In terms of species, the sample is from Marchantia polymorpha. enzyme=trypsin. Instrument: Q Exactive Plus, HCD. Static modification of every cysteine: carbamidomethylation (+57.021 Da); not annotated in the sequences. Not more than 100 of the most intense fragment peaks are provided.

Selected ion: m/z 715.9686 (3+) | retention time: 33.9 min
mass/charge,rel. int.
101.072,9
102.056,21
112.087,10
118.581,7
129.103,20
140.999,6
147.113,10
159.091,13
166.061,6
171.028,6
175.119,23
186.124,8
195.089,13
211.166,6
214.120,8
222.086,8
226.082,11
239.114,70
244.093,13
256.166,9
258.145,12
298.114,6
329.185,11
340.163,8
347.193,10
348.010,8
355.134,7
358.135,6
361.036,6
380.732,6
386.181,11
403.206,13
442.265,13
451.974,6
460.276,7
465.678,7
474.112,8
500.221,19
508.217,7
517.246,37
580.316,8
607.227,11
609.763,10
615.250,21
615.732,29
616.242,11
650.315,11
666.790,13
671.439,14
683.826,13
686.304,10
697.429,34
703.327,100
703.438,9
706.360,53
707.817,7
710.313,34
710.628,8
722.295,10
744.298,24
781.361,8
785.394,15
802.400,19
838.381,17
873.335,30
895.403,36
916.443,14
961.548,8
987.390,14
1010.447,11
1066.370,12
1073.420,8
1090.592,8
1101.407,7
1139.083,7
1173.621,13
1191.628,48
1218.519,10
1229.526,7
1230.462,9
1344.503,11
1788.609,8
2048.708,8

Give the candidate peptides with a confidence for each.
RNDNDEEGGNENVWNNNR, 0.99

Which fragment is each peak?
102.056 imm E; 112.087 imm R-NH3; 159.091 imm W; 175.119 y1; 226.082 internal EGG-H2O; 244.093 internal EGG; 358.135 internal NEN; 386.181 b3; 403.206 y3; 465.678 b8 2+; 500.221 b4; 517.246 y4; 607.227 b11-NH3 2+; 615.250 b5; 615.732 b11 2+; 686.304 y5-NH3; 703.327 y5; 722.295 b13 2+; 744.298 b6; 802.400 y6; 873.335 b7; 916.443 y7; 987.390 b9; 1073.420 a10; 1101.407 b10; 1230.462 b11; 1344.503 b12

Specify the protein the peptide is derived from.
EndoU domain-containing protein (Mp_5g04160, A0AAF6BET0), residues 27 to 44.